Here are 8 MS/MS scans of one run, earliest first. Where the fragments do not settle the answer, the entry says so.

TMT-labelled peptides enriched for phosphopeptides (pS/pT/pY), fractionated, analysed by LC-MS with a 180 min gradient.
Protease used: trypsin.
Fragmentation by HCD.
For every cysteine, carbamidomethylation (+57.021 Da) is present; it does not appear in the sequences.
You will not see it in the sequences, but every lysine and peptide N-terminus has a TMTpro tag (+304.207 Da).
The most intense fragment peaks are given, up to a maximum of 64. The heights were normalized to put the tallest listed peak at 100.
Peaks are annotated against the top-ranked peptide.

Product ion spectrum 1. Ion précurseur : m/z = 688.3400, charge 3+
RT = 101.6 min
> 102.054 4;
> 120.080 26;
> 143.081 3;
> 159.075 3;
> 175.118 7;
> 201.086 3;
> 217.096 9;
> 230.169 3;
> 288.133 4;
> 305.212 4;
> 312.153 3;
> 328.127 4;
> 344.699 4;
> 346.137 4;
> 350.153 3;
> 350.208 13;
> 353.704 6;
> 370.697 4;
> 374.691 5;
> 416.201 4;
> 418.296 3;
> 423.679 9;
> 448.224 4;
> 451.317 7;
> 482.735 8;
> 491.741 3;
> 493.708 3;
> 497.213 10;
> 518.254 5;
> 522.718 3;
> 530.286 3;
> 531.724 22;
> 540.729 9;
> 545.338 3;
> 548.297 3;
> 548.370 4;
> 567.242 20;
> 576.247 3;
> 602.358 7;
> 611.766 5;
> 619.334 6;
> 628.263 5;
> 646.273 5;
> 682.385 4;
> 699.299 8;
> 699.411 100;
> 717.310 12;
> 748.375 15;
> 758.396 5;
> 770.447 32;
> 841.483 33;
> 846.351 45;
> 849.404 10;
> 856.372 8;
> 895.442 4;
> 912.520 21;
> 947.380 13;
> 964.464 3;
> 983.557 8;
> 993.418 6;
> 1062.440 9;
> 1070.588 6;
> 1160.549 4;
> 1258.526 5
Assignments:
y1 175.118
y5 545.338
y6 602.358
y7 699.411
y7 2+ 350.208
y8 770.447
y9 841.483
y10 912.520
y11 983.557
y12 1070.588
b3 646.273
b4 717.310
b5 846.351
b6 993.418
y7-NH3 682.385
b3-H3PO4 548.297
b3-H2O 628.263
b4-H3PO4 619.334
b4-H2O 699.299
b5-H3PO4 748.375
b6-H3PO4 895.442
b7-H2O 1062.440
AA internal 143.081
SA internal 159.075
AE internal 201.086
imm E 102.054
imm F 120.080
tag ion 305.212
Top hit: S(+79.97)SSAEFSAAAAPGSALVR
Conf.: 0.55
Alternative assignments: SS(+79.97)SAEFSAAAAPGSALVR (0.40)
The fragments leave the site open.

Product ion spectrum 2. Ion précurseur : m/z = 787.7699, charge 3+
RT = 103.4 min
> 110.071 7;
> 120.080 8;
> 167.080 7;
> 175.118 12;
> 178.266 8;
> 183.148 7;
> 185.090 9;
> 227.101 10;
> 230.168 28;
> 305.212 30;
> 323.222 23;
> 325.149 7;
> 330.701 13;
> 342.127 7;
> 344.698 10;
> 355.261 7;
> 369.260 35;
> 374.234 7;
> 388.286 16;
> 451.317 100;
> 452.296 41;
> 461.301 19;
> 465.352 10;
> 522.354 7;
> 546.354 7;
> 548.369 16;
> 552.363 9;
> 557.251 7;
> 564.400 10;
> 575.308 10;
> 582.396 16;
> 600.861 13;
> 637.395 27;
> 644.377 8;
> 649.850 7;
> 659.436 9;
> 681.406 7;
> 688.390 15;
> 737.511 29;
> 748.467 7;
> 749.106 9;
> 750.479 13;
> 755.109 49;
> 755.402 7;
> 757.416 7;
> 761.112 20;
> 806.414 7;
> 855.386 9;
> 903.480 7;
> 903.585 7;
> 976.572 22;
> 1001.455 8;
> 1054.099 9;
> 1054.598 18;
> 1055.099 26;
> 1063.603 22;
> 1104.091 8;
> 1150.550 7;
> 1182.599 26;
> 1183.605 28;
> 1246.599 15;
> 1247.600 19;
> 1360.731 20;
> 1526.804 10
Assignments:
y1 451.317
y2 637.395
y3 750.479
y5 976.572
y6 1063.603
y9 1360.731
b1 737.511
b1 2+ 369.260
b6 2+ 649.850
b9 2+ 806.414
y11-H3PO4 1526.804
b3-H3PO4 903.585
b3-H3PO4 2+ 452.296
b6-H3PO4 2+ 600.861
b7-H3PO4 2+ 644.377
precursor-H3PO4 3+ 755.109
SP-H2O internal 167.080
SP internal 185.090
PE internal 227.101
tag ion 305.212
Top hit: KPS(+79.97)PAESPELWK
Conf.: 0.99
Alternative assignments: -
Chemical formula: C87[13C]21H173N18[15N]6O31P
Monoisotopic mass: 2360.2963 Da
Share of listed intensity explained: 47%

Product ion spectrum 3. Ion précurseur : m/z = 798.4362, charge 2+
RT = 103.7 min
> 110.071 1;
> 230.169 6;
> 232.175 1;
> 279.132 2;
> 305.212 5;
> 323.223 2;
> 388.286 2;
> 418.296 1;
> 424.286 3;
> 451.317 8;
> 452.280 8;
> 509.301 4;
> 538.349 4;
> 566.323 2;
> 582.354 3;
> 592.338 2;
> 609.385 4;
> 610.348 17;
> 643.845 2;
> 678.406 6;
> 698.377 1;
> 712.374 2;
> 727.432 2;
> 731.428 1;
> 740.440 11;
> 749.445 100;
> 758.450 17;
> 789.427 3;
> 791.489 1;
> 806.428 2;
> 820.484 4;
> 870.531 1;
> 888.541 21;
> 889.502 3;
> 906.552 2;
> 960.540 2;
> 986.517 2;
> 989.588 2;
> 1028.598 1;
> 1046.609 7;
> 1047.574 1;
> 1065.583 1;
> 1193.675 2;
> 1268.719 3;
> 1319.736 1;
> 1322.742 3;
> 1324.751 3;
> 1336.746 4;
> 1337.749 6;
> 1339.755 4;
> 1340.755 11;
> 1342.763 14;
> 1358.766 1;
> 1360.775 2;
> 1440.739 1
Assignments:
y1 451.317
y2 538.349
y3 609.385
y6 986.517
b1 452.280
b2 509.301
b3 610.348
b5 820.484
y4-H3PO4 678.406
y5-H3PO4 791.489
y6-H3PO4 888.541
y7-H3PO4 989.588
y8-H3PO4 1046.609
b3-H2O 592.338
b6-H3PO4 889.502
b7-H3PO4 960.540
b8-H3PO4 1047.574
a1 424.286
a3 582.354
precursor-H3PO4 2+ 749.445
precursor-H2O 2+ 789.427
tag ion 305.212
Top hit: FGTPLS(+79.97)ASK
Conf.: 0.99
Alternative assignments: -
Chemical formula: C57[13C]14H117N12[15N]4O22P
Monoisotopic mass: 1594.8617 Da
Share of listed intensity explained: 64%

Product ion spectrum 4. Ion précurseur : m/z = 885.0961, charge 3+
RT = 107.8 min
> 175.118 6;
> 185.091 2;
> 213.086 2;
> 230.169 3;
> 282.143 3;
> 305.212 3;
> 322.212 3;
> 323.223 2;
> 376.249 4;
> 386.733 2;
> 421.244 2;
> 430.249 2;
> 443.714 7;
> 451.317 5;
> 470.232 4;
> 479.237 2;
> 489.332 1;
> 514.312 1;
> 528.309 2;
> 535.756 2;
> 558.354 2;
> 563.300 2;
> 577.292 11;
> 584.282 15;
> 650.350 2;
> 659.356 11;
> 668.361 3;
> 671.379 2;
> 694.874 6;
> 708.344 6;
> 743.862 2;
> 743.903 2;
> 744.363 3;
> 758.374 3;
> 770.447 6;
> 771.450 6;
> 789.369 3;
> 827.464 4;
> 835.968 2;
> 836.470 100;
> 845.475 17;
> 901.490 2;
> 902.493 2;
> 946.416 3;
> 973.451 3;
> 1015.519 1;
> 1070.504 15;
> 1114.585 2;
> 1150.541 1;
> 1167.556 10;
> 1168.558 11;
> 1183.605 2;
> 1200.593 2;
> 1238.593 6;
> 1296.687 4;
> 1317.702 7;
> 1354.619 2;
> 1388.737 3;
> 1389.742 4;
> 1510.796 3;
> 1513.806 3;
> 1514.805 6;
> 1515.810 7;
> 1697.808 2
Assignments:
y1 175.118
y5 577.292
y7 789.369
y8 2+ 443.714
y9 973.451
y10 1070.504
y10 2+ 535.756
y11 1167.556
y11 2+ 584.282
y12 1238.593
b5 2+ 479.237
b9 2+ 708.344
b10 2+ 743.862
b3-H3PO4 2+ 322.212
b4-H3PO4 2+ 386.733
b5-H3PO4 2+ 430.249
b5-H2O 2+ 470.232
b7-H3PO4 2+ 528.309
b9-H3PO4 1317.702
b9-H3PO4 2+ 659.356
b10-H3PO4 1388.737
b10-H3PO4 2+ 694.874
PPS internal 282.143
tag ion 305.212
b10 2+ isotope 744.363
y11 isotope 1168.558
b10-H3PO4 isotope 1389.742
Top hit: RLS(+79.97)ESPVFDAPPSPPDSLSDR
Conf.: 0.90
Alternative assignments: RLSES(+79.97)PVFDAPPSPPDSLSDR (0.10)
The fragments leave the site open.
Chemical formula: C106[13C]7H179N28[15N]2O41P
Monoisotopic mass: 2652.2757 Da
Share of listed intensity explained: 42%

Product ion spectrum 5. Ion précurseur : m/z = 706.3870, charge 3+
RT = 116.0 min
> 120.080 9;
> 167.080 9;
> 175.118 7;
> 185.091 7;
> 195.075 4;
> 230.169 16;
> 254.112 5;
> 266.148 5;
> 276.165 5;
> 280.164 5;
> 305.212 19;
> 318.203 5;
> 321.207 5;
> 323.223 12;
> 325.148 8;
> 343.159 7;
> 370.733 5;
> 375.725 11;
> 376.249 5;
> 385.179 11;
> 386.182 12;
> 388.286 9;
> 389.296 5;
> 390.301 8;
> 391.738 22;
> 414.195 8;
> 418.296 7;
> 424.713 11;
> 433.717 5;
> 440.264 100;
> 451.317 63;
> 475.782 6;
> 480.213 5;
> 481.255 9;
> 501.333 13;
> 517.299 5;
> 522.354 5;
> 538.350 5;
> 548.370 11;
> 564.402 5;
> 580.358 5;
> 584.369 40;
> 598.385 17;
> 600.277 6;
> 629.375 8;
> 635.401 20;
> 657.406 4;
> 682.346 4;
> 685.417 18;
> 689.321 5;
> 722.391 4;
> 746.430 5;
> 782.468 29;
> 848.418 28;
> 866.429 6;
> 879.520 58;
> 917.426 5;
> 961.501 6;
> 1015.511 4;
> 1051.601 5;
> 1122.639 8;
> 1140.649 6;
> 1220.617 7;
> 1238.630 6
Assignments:
y1 451.317
y2 598.385
y3 685.417
y4 782.468
y4 2+ 391.738
y5 879.520
y5 2+ 440.264
y6 2+ 475.782
y7 1051.601
b2 501.333
b3 682.346
b5 866.429
b9 1238.630
y7-H2O 2+ 517.299
b3-H3PO4 584.369
b5-H2O 848.418
b6-H2O 961.501
b9-H3PO4 1140.649
b9-H2O 1220.617
PS-H2O internal 167.080
PS internal 185.091
APP internal 266.148
imm F 120.080
tag ion 305.212
Top hit: PVT(+79.97)PSLSTAPPSFK
Conf.: 0.99
Alternative assignments: -
Chemical formula: C82[13C]14H156N17[15N]4O29P
Monoisotopic mass: 2116.1467 Da
Share of listed intensity explained: 63%
Peptide ends: one end was not made by the enzyme

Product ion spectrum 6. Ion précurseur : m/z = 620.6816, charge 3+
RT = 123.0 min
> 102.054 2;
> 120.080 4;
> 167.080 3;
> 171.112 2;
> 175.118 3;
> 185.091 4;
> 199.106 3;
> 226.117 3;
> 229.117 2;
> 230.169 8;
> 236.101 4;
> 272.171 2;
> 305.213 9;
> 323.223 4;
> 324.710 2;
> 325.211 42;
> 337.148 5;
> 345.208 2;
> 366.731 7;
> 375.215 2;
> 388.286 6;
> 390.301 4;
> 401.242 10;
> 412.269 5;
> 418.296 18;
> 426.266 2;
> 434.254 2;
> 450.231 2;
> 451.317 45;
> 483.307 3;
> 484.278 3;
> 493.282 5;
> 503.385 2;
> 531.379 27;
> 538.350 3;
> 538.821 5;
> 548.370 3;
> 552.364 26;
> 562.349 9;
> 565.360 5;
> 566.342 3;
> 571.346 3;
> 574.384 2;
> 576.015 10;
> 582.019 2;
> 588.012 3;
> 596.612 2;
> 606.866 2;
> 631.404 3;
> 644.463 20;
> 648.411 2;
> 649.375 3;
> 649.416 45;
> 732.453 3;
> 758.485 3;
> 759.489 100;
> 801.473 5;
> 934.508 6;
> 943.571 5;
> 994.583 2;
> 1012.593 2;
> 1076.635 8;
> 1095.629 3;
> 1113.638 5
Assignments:
y1 451.317
y2 552.364
y3 649.416
y3 2+ 325.211
b1 418.296
b2 531.379
b3 644.463
b4 759.489
b6 943.571
y3-H2O 631.404
y4-H3PO4 732.453
y4-H3PO4 2+ 366.731
y5-H2O 2+ 450.231
b7-H2O 1012.593
b8-H3PO4 1113.638
a1 390.301
a2 503.385
PS-H2O internal 167.080
PT-CO internal 171.112
PS internal 185.091
PT internal 199.106
LD internal 229.117
tag ion 305.213
Top hit: LLLDPSST(+79.97)PTK
Conf.: 0.85
Alternative assignments: LLLDPSS(+79.97)TPTK (0.10)
The fragments leave the site open.
Chemical formula: C68[13C]14H141N14[15N]4O27P
Monoisotopic mass: 1859.0302 Da
Share of listed intensity explained: 70%

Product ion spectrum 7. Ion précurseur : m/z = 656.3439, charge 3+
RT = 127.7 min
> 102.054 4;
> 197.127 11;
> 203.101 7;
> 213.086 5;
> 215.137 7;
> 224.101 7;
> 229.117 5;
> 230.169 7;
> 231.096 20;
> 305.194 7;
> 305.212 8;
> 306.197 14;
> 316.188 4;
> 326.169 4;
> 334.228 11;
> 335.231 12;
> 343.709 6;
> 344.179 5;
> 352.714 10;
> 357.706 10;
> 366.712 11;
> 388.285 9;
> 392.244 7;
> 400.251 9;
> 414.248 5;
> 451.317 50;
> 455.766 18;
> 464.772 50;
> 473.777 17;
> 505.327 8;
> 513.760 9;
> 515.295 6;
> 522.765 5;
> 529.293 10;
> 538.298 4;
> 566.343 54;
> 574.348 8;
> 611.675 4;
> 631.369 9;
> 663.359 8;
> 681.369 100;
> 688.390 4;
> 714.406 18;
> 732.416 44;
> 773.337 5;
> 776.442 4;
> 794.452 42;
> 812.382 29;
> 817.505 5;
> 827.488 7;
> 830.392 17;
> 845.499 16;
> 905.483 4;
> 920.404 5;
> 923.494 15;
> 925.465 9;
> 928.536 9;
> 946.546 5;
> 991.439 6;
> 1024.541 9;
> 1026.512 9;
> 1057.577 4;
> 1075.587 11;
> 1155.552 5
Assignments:
y1 451.317
y2 566.343
y3 681.369
y4 794.452
y5 923.494
y6 1024.541
b1 392.244
b2 505.327
b5 830.392
y3-H2O 663.359
y4-H2O 776.442
y5-H2O 905.483
b3-H3PO4 574.348
b4-H3PO4 631.369
b5-H3PO4 732.416
b5-H2O 812.382
b6-H3PO4 845.499
b6-H2O 925.465
b7-H3PO4 946.546
b7-H2O 1026.512
b8-H3PO4 1075.587
b8-H2O 1155.552
TL-H2O internal 197.127
TE-CO internal 203.101
TE-H2O internal 213.086
TL internal 215.137
LD internal 229.117
TE internal 231.096
LTE-H2O internal 326.169
LTE internal 344.179
imm E 102.054
tag ion 305.212
Top hit: SLS(+79.97)GTLTELDDK
Conf.: 0.98
Alternative assignments: -
Chemical formula: C69[13C]14H142N15[15N]4O32P
Monoisotopic mass: 1966.0157 Da
Share of listed intensity explained: 64%

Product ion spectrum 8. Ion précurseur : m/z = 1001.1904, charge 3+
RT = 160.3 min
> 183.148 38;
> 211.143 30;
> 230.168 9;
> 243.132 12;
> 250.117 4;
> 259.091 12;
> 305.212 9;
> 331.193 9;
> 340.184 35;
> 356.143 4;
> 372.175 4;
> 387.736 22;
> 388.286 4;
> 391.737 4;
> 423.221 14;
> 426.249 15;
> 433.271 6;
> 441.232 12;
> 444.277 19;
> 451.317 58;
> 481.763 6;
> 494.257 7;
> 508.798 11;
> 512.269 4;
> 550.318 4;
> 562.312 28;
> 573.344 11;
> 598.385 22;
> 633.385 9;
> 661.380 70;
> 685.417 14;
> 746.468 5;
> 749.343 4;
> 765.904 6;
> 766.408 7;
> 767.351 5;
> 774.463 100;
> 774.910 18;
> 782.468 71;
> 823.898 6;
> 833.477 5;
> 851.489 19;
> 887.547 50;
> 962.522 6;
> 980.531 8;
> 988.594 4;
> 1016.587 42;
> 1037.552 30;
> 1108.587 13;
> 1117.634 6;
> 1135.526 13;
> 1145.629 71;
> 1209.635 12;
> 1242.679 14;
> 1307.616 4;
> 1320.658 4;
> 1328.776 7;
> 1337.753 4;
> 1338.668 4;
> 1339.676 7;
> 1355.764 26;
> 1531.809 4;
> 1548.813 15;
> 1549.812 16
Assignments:
y1 451.317
y2 598.385
y3 685.417
y4 782.468
y4 2+ 391.737
y7 1135.526
y9 1307.616
y12 2+ 823.898
y21 2+ 1320.658
b2 433.271
b3 562.312
b4 661.380
b5 774.463
b6 887.547
b7 1016.587
b8 1145.629
b9 1242.679
b10 1355.764
y5-H3PO4 851.489
y5-H3PO4 2+ 426.249
y6-H3PO4 980.531
y7-H3PO4 1037.552
y8-H3PO4 1108.587
y9-H3PO4 1209.635
y10-H3PO4 1338.668
y12-H3PO4 1548.813
y12-H3PO4 2+ 774.910
b10-H2O 1337.753
a4 633.385
a5 746.468
a7 988.594
a8 1117.634
PL-CO internal 183.148
PL internal 211.143
LE internal 243.132
EE internal 259.091
EPL internal 340.184
EEP internal 356.143
LEE internal 372.175
PLET internal 441.232
PLETA internal 512.269
PLPLE internal 550.318
tag ion 305.212
y12-H3PO4 isotope 1549.812
Top hit: GAEVLLEEPLPLETAGES(+79.97)PSFK
Conf.: 0.99
Alternative assignments: -
Chemical formula: C120[13C]14H216N25[15N]4O45P
Monoisotopic mass: 3000.5594 Da
Share of listed intensity explained: 85%